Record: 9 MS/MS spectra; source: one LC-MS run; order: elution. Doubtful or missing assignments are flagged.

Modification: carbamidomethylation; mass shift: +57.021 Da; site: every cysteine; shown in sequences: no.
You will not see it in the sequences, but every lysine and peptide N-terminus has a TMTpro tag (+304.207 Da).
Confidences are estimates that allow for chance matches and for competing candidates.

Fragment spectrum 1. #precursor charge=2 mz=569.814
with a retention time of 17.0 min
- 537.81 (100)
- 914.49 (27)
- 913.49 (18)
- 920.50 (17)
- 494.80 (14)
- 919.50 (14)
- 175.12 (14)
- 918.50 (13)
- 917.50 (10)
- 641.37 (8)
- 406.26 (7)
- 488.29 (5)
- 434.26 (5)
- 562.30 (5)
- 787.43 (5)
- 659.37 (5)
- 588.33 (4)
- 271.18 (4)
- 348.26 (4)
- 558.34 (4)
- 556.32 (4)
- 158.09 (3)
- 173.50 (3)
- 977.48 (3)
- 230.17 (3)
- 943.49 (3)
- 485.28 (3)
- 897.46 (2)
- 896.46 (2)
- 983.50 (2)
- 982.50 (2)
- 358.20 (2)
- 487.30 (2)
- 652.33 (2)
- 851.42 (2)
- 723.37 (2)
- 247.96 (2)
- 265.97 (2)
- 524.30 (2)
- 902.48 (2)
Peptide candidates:
* EM(+15.99)AAQLR: 80%
* EM(+15.99)AAQIR: 5%
These differ only by I and L, which have the same mass.
Fragment annotation, assuming the first: 537.81 precursor-64^2+ | 175.12 y1 | 641.37 y6-64 | 406.26 a1 | 434.26 b1 | 787.43 b5-64 | 659.37 b4-64 | 588.33 b3-64 | 271.18 y2-17 | 558.34 y5 | 158.09 y1-17 | 487.30 y4 | 652.33 b3 | 851.42 b5 | 723.37 b4

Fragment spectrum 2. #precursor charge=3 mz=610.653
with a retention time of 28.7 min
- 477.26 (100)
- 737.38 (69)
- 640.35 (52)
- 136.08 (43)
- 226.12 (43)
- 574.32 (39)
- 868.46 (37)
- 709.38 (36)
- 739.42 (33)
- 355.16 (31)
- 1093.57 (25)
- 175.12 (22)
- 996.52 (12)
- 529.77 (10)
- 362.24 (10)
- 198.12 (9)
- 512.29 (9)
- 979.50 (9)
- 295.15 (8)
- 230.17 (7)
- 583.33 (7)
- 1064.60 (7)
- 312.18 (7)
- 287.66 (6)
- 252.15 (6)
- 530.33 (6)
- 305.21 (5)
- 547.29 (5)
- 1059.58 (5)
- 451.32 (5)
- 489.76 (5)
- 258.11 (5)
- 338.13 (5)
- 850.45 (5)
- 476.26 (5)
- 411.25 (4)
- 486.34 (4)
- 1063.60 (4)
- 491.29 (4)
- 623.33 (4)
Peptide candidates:
* GDPYPQEVGATVHR: 99%
Fragment annotation: 477.26 b2 | 737.38 b4 | 640.35 y6 | 136.08 imm. Y | 226.12 int. PQ | 574.32 b3 | 868.46 y8 | 709.38 a4 | 739.42 y7 | 355.16 int. PQE | 1093.57 y10 | 175.12 y1 | 996.52 y9 | 362.24 b1 | 198.12 int. PQ-28 | 512.29 y4 | 979.50 y9-17 | 295.15 y2-17 | 583.33 y5 | 312.18 y2 | 305.21 cleaved tag | 547.29 y10^2+ | 489.76 y9-18^2+ | 258.11 int. QE | 850.45 y8-18 | 411.25 y3 | 623.33 y6-17

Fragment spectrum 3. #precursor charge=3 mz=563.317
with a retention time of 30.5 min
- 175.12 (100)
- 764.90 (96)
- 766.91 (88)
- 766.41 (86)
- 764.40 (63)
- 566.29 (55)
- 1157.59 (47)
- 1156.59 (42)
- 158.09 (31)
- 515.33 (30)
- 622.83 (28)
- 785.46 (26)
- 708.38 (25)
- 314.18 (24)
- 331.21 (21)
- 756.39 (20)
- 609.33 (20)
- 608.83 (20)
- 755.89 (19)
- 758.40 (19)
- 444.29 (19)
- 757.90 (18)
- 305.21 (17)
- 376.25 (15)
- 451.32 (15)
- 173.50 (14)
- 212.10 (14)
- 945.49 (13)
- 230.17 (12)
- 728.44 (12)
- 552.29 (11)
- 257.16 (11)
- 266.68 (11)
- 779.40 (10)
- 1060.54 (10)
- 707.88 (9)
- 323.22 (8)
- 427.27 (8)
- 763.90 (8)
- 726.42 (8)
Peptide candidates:
* ARPNCGGNLLGVR: 99%
Fragment annotation: 175.12 y1 | 566.29 b8^2+ | 1157.59 y11 iso1 | 1156.59 y11 | 158.09 y1-17 | 515.33 b2-17 | 622.83 b9^2+ | 785.46 y8 | 314.18 y3-17 | 331.21 y3 | 444.29 y4 | 305.21 cleaved tag | 376.25 b1 | 212.10 int. PN | 945.49 y9 | 728.44 y7 | 257.16 y2-17 | 266.68 b2^2+ | 707.88 b11^2+ | 427.27 y4-17 | 726.42 b4-17

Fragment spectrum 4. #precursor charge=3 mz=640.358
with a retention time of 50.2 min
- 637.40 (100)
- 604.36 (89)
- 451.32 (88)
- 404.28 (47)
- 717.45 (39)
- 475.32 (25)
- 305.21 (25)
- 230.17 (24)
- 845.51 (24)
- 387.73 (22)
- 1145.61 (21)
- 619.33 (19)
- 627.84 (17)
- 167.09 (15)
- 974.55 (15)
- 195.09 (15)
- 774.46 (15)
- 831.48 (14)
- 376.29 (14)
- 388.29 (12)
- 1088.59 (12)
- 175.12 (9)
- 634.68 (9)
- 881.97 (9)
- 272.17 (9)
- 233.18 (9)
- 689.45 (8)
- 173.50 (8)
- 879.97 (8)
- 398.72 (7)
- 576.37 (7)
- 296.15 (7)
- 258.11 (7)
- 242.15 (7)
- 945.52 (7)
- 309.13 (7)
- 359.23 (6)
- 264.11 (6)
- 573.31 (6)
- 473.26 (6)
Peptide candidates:
* LDALGAEDRLTVDAR: 90%
Fragment annotation: 604.36 b3 | 717.45 b4 | 305.21 cleaved tag | 845.51 b6 | 1145.61 y10 | 974.55 b7 | 774.46 b5 | 175.12 y1 | 634.68 precursor-17^3+ | 689.45 a4 | 576.37 a3 | 258.11 int. GAE | 242.15 int. ALG | 945.52 y8 | 573.31 y10^2+ | 473.26 y8^2+

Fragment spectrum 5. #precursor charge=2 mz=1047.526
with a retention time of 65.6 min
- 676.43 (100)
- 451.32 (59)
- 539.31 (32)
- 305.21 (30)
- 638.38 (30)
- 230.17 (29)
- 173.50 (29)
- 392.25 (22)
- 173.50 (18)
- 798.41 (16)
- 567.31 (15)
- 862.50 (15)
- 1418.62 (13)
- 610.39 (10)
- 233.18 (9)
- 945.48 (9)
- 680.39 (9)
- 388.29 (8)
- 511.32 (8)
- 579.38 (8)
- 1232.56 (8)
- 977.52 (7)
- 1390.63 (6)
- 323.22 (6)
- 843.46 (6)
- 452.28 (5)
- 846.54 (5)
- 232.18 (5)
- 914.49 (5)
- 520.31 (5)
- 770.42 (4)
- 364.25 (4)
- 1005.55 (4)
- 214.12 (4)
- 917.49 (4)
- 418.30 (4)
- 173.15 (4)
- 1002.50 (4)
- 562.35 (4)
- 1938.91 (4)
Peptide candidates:
* SFVCFGDDGEPQK: 99%
Fragment annotation: 676.43 y3 | 451.32 y1 | 539.31 b2 | 305.21 cleaved tag | 638.38 b3 | 392.25 b1 | 798.41 b4 | 862.50 y5 | 1418.62 b10 | 610.39 a3 | 945.48 b5 | 511.32 a2 | 579.38 y2 | 1232.56 b8 | 977.52 y6 | 1390.63 a10 | 770.42 a4 | 364.25 a1 | 917.49 a5 | 1002.50 b6 | 562.35 y2-17

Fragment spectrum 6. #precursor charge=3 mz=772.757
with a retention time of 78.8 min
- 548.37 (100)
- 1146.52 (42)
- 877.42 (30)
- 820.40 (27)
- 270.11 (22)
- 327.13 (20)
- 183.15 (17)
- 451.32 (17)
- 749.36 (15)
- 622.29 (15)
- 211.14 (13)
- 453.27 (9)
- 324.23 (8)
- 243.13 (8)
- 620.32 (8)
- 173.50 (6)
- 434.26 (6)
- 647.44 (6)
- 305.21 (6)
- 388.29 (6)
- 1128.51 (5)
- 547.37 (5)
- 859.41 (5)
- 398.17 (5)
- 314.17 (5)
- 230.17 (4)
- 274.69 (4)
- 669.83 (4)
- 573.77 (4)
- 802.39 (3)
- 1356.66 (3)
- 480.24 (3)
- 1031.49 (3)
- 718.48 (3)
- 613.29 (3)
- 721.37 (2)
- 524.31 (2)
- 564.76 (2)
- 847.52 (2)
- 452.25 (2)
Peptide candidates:
* EGEEAGPGDPLLEAVPK: 99%
Fragment annotation: 548.37 y2 | 1146.52 b9 | 877.42 b6 | 820.40 b5 | 270.11 int. PGD | 327.13 int. GPGD | 183.15 int. PL-28 | 451.32 y1 | 749.36 b4 | 211.14 int. PL | 453.27 int. PLLE | 324.23 y3^2+ | 243.13 int. LE | 620.32 b3 | 434.26 b1 | 647.44 y3 | 305.21 cleaved tag | 1128.51 b9-18 | 859.41 b6-18 | 314.17 int. LEA | 274.69 y2^2+ | 802.39 b5-18 | 1356.66 b11 | 480.24 int. PGDPL | 1031.49 b8 | 718.48 y4 | 721.37 a4 | 524.31 int. PLLEA | 847.52 y5

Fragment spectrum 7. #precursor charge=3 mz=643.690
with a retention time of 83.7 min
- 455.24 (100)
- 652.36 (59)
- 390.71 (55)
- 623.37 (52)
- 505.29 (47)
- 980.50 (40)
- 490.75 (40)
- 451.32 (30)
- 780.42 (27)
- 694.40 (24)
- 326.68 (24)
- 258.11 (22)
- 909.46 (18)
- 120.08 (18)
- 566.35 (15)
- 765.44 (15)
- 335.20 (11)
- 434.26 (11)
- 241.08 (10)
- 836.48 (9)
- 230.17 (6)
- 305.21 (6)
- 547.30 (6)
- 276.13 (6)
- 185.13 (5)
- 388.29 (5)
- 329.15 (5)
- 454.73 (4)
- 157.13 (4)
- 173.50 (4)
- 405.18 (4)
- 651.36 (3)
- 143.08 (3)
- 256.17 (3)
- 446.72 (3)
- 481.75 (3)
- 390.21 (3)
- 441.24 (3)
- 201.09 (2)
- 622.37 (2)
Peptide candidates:
* EAFQEALAAAGDK: 99%
Fragment annotation: 652.36 b3 | 623.37 y3 | 505.29 b2 | 980.50 b6 | 451.32 y1 | 780.42 b4 | 694.40 y4 | 258.11 int. QE | 909.46 b5 | 120.08 imm. F | 566.35 y2 | 765.44 y5 | 434.26 b1 | 836.48 y6 | 305.21 cleaved tag | 276.13 int. FQ | 185.13 int. AL | 329.15 int. QEA | 157.13 int. AL-28 | 405.18 int. FQE | 143.08 int. AA | 256.17 int. ALA | 201.09 int. EA

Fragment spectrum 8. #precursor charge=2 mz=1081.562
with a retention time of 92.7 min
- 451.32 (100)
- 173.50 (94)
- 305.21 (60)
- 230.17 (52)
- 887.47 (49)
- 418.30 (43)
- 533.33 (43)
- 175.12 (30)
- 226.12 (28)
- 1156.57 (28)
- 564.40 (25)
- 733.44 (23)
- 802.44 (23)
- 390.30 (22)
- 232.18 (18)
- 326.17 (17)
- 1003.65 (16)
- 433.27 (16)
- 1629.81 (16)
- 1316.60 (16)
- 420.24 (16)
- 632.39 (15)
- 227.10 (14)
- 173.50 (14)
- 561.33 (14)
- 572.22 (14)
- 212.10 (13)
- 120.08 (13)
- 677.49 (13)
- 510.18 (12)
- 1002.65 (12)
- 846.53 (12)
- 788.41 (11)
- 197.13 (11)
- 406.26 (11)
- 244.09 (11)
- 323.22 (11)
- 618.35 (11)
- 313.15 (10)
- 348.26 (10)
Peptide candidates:
* LDVTLCPGDVAGIGWER: 99%
Fragment annotation: 305.21 cleaved tag | 887.47 y8 | 418.30 b1 | 533.33 b2 | 175.12 y1 | 1156.57 y11 | 733.44 b4 | 390.30 a1 | 1629.81 y15 | 1316.60 y12 | 632.39 b3 | 846.53 b5 | 788.41 y7

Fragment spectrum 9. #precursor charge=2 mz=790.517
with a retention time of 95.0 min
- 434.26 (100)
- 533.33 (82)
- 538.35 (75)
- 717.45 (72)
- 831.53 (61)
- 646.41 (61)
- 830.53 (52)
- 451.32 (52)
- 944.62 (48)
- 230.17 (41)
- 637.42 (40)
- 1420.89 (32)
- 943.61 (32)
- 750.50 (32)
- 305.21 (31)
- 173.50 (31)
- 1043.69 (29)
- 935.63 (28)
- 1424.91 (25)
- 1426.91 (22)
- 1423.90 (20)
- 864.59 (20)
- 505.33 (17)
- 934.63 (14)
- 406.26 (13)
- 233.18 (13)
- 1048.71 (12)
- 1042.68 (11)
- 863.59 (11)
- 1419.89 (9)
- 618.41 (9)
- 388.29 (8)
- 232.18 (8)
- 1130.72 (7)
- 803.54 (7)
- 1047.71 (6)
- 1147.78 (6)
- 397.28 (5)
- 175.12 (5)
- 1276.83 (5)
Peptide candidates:
* EVIALLVSK: 99%
Fragment annotation: 434.26 b1 | 533.33 b2 | 538.35 y2 | 717.45 b4 | 646.41 b3 | 830.53 b5 | 451.32 y1 | 637.42 y3 | 943.61 b6 | 750.50 y4 | 305.21 cleaved tag | 505.33 a2 | 934.63 y6 | 406.26 a1 | 1042.68 b7 | 863.59 y5 | 618.41 a3 | 1047.71 y7 | 397.28 int. VIAL

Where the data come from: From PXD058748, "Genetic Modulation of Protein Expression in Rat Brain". The sample is from Rattus norvegicus. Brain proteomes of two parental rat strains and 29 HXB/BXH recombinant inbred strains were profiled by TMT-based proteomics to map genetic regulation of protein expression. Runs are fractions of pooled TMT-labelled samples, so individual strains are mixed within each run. Digested with trypsin. Note that the data were acquired on Orbitrap Fusion with HCD fragmentation.